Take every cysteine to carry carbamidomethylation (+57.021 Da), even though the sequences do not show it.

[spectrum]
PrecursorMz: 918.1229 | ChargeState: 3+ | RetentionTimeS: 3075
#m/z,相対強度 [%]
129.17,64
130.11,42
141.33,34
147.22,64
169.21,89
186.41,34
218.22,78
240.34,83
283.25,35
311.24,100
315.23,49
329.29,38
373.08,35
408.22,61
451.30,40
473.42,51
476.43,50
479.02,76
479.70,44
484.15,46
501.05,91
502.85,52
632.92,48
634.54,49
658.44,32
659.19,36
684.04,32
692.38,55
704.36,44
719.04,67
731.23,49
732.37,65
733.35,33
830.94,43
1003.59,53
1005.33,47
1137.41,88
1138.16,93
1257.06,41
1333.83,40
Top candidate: no confident match
Observed mass: 2751.347 Da

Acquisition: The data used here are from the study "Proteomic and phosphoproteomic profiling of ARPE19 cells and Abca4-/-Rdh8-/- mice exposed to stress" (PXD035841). Species listed for the study: Homo sapiens and Mus musculus. The sample: genotype: Abca4-/-Rdh8-/- double knockout; material: retina. Peptides were generated by digestion with trypsin. Which instrument and fragmentation? Orbitrap Fusion Lumos and HCD. The fragment scans are low resolution (about ±0.5 m/z).